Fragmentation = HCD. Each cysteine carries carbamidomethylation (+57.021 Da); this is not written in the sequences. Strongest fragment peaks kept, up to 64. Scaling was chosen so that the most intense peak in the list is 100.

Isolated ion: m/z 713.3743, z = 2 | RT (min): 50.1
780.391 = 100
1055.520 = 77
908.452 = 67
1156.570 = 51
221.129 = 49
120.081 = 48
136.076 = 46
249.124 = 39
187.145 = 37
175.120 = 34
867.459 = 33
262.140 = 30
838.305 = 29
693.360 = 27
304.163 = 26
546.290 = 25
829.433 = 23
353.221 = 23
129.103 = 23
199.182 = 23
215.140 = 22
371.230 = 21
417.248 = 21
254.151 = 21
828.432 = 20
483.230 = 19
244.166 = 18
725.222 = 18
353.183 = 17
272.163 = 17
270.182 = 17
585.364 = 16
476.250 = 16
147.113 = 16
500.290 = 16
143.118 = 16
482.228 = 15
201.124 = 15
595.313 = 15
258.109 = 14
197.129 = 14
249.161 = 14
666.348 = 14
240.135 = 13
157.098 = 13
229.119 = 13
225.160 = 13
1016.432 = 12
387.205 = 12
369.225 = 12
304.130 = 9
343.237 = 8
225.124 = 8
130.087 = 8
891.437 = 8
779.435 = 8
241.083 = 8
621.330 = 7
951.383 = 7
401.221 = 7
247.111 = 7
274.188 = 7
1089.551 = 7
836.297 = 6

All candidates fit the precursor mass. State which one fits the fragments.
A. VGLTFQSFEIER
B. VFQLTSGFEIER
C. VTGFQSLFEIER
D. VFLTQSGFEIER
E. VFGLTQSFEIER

Option A. The b and y ion matches total 12 for A, 5 for B, 6 for C, 6 for D and 7 for E.

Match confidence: confident, 99%
Fragment annotation:
- imm F, 120.081
- a(2), 129.103
- b(2), 157.098
- y(1), 175.120
- internal LT-CO, 187.145
- internal LT-H2O, 197.129
- internal LT, 215.140
- internal TF-CO, 221.129
- internal TF, 249.124
- internal GLT-H2O, 254.151
- b(3), 270.182
- internal GLT, 272.163
- y(2), 304.163
- a(4), 343.237
- b(4)-H2O, 353.221
- b(4), 371.230
- y(3), 417.248
- b(5)-H2O, 500.290
- y(4), 546.290
- y(5), 693.360
- y(6), 780.391
- y(7), 908.452
- y(8), 1055.520
- y(9), 1156.570